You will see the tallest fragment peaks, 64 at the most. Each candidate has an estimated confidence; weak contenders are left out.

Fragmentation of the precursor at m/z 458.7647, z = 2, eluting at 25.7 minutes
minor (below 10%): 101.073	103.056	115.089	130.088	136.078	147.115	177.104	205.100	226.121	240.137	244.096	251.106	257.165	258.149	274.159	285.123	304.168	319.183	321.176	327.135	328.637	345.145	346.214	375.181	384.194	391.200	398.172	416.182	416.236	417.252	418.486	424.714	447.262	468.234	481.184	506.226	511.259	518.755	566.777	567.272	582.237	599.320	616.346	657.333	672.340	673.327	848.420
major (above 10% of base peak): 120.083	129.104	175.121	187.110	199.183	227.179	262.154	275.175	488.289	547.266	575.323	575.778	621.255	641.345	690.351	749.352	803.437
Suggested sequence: IIDGATAQK (high, 99%)
Precursor error: +13.4 ppm; Intensity explained: 46%; Precursor neutral mass: 915.515 Da
Matched peaks: 690.351 [y7] | 199.183 [a2] | 129.104 [y1-H2O] | 575.323 [y6] | 803.437 [y8] | 227.179 [b2] | 275.175 [y2] | 346.214 [y3] | 447.262 [y4] | 147.115 [y1] | 672.340 [y7-H2O] | 257.165 [y2-H2O] | 258.149 [y2-NH3] | 345.145 [internal-DGAT] | 673.327 [y7-NH3] | 101.073 [imm Q] | 244.096 [internal-DGA] | 130.088 [y1-NH3]

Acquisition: The sample: material: bacterial cells; medium: meat simulation medium; time: exponential growth phase. For digestion, trypsin was used. Spectra from Q Exactive HF-X, fragmentation method HCD.